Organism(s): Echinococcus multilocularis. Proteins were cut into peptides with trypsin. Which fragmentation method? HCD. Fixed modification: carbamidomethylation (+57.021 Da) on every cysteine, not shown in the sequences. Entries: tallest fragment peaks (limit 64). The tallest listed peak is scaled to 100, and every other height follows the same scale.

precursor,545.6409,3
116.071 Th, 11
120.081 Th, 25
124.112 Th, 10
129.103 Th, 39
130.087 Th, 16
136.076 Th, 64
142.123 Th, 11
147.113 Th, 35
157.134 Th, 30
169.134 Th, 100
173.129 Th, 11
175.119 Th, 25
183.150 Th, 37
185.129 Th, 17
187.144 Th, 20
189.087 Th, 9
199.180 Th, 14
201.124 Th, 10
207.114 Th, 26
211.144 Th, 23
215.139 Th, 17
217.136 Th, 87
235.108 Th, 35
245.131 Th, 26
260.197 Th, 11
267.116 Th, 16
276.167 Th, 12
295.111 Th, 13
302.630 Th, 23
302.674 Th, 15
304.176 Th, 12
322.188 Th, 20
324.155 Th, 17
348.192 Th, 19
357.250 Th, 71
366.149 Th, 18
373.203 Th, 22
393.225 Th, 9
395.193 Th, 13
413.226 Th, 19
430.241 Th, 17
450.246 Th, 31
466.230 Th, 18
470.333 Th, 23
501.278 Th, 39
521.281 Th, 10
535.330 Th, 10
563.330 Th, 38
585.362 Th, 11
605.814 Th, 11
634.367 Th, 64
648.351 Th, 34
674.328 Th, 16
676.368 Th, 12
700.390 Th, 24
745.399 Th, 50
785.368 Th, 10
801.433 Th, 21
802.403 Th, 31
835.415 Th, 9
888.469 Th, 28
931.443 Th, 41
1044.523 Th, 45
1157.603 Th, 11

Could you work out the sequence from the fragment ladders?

The precursor at m/z 545.6409 with charge 3+ has a neutral mass of 1633.901 Da.

Here is the y series, read from the C-terminus and starting from water plus a proton (19.018):
y1 147.113: +128.095 = K
y2 260.197: +113.084 = L/I
y3 357.250: +97.053 = P
y4 470.333: +113.083 = L/I
y5 585.362: +115.029 = D
y6 700.390: +115.028 = D
y7 801.433: +101.043 = T
y8 888.469: +87.036 = S
Remainder from the last y ion to MH+: 746.44 = an unassigned stretch

b ladder from the N-terminus, baseline proton = 1.007:
b2 185.129: +184.122 = possibly A + L/I
b3 322.188: +137.059 = H
b4 393.225: +71.037 = A
b5 450.246: +57.021 = G
b6 563.330: +113.084 = L/I
b7 634.367: +71.037 = A

Given the precursor mass, the b ion at 634.367 and the y ion at 888.469 break bonds that are 113.08 apart: L/I

What the steps support is <gap 184.122>HAGLALSTDDLPLK; they leave the rest open. Leu and Ile weigh the same, so both are written L.

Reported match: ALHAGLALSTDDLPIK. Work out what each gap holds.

AL weighs 184.121, for the gap of 184.122.
Peptide mass: 1633.904 Da (calculated).

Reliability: secure, 99%
Identified fragments: 129.103: y1-H2O | 130.087: y1-NH3 | 147.113: y1 | 157.134: a2 | 185.129: b2 | 260.197: y2 | 304.176: b3-H2O | 322.188: b3 | 357.250: y3 | 393.225: b4 | 450.246: b5 | 470.333: y4 | 501.278: y9++ | 563.330: b6 | 585.362: y5 | 634.367: b7 | 700.390: y6 | 801.433: y7 | 888.469: y8